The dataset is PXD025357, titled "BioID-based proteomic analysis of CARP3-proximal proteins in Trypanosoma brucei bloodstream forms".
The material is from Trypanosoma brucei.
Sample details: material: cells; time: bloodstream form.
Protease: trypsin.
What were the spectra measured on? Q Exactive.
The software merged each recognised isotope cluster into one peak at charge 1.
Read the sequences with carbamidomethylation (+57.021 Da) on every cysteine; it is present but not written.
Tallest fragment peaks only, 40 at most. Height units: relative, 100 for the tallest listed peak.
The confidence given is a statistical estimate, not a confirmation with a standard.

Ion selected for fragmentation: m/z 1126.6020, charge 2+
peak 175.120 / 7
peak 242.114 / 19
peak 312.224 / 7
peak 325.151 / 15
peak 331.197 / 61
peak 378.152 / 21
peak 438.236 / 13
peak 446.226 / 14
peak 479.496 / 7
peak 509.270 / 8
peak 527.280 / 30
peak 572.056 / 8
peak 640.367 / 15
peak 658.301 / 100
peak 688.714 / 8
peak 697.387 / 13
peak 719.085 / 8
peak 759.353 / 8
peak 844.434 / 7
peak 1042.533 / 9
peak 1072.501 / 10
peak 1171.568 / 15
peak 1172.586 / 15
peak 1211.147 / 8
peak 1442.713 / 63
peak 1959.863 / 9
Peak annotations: 331.197 = y3, 446.226 = y4, 658.301 = y6, 759.353 = y7, 1072.501 = y10, 1171.568 = y11, 1442.713 = y14, 697.387 = b8, 242.114 = internal PGS, 527.280 = internal PGSTIA
Peptide: VAPGSTIALGTLVAEITPDDPSK (prob. 90%)
Modified residues: none; Share of listed intensity explained: 67%; Bond coverage: 8 of 22; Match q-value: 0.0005; Source protein: Acetyl-CoA carboxylase, putative (Tb08.10K10.720, Q57YR7); Residues: 714-736; Measured neutral mass: 2251.189 Da; Order not shown by the fragments: V1-A8, G10-L12, A14-I16, P18-D19, P21-K23